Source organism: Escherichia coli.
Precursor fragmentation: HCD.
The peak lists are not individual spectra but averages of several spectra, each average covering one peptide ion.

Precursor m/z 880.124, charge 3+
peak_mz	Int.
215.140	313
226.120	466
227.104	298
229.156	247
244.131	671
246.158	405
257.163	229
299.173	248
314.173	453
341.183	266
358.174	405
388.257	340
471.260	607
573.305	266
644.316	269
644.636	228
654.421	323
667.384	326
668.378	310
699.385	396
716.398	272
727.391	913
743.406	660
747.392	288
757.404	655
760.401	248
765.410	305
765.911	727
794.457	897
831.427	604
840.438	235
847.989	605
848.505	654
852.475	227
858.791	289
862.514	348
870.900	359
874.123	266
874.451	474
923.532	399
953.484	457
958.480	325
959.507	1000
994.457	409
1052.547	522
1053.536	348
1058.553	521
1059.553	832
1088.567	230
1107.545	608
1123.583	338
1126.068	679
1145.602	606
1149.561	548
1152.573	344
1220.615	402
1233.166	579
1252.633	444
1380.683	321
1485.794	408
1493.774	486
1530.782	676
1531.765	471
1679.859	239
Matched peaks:
388.26,y3
716.40,y7
831.43,y8
959.51,y9
1145.60,y10
573.31,y10(2+)
727.39,b6
953.48,b8
1052.55,b9
1123.58,b10
1252.63,b11
1380.68,b12
1493.77,b13
747.39,b13(2+)
1679.86,b14
840.44,b14(2+)
1126.07,b20(2+)
257.16,y2-H2O
314.17,y6-H2O(2+)
1059.55,b19-H2O(2+)
699.39,a6
874.12,p-H2O(3+)
874.45,p-NH3(3+)
226.12,internal-QP
227.10,internal-PE
244.13,internal-KD
1053.54,b9+i
Peptide call: RLNSQQPEVAEQLWKDAAADLQK 0.99
Explained intensity: 44%